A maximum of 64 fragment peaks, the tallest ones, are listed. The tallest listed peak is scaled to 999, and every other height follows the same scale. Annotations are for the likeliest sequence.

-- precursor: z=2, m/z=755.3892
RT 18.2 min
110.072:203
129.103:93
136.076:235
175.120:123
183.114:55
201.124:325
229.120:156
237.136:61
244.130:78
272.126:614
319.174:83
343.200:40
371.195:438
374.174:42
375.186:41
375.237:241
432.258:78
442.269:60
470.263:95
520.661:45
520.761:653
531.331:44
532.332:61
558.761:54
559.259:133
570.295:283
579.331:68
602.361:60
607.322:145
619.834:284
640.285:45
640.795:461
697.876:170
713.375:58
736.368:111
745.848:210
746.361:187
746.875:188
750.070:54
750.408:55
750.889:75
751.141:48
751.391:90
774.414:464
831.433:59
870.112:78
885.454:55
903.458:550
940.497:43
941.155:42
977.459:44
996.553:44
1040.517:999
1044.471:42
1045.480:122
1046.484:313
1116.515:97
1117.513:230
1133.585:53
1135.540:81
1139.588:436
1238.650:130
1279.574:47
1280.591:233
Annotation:
175.12,y1 +R
375.24,y3 +SL
774.41,y7
903.46,y8 +E
1040.52,y9 +H
520.76,y9++
1139.59,y10 +V
570.30,y10++
1238.65,y11 +V
619.83,y11++
697.88,y13++ +GV
272.13,b3 +DGV
371.20,b4 +V
470.26,b5 +V
607.32,b6 +H
736.37,b7 +E
1135.54,b11
885.45,y8-H2O
244.13,a3
343.20,a4
442.27,a5
579.33,a6
746.88,parent-NH3++
183.11,int(SL-H2O)
201.12,int(SL)
229.12,int(ID)
237.14,int(VH)
110.07,Imm-H
Candidate: DGVVVHEGNIDSLR (confidence 99%)
Mods: none
Calculated monoisotopic mass: 1508.7583 Da
Intensity explained: 66%
Bond coverage: 8 of 13
Order not shown by the fragments: G2-V3, G8-D11, S12-L13

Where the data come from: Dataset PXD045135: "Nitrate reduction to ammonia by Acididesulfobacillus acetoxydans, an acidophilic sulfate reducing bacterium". Species: Acididesulfobacillus acetoxydans. Recorded for this sample: strain: DSM 29876; material: cells; medium: anoxic basal medium with glycerol and yeast extract; time: mid-exponential phase; treatment: nitrate as electron acceptor (20 mM nitrate). Digested with trypsin. Instrument: Orbitrap Exploris 480 (fragmentation by HCD).